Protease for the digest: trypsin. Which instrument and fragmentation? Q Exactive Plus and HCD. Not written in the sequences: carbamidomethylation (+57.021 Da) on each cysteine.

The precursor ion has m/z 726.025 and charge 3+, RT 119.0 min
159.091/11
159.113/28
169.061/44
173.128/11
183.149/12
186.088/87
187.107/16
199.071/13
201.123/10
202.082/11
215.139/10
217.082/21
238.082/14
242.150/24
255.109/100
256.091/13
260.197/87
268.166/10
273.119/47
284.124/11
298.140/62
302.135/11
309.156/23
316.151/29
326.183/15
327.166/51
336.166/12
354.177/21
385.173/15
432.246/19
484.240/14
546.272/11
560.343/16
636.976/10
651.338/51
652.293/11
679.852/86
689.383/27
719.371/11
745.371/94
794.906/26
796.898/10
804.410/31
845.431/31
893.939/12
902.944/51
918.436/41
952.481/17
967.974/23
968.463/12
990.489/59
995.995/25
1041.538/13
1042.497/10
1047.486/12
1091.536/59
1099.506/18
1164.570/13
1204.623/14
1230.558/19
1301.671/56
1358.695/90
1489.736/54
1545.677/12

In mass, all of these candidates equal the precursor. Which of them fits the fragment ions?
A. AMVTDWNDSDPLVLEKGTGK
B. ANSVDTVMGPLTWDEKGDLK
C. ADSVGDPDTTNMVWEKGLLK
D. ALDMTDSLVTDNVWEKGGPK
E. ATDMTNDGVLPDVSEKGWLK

Candidate B, ANSVDTVMGPLTWDEKGDLK.

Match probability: 99%
Peak labels:
- imm. W, 159.091
- int(SV-28), 159.113
- b2-17, 169.061
- int(TV-28), 173.128
- b2, 186.088
- int(SV), 187.107
- int(DT-18), 199.071
- int(TV), 201.123
- int(NS), 202.082
- int(LT), 215.139
- int(DT), 217.082
- b3-18, 255.109
- b3-17, 256.091
- y2, 260.197
- int(GPL), 268.166
- b3, 273.119
- int(SVD-18), 284.124
- int(VDT-18), 298.140
- int(SVD), 302.135
- int(VDT), 316.151
- b4-18, 354.177
- y4, 432.246
- y9^2, 546.272
- y5, 560.343
- y11^2, 651.338
- y12^2, 679.852
- y6, 689.383
- y13^2, 745.371
- y14^2, 794.906
- y7, 804.410
- y15^2, 845.431
- y16-18^2, 893.939
- y16^2, 902.944
- y17^2, 952.481
- y8, 990.489
- y18^2, 995.995
- y9, 1091.536
- y10, 1204.623
- y11, 1301.671
- y12, 1358.695
- y13, 1489.736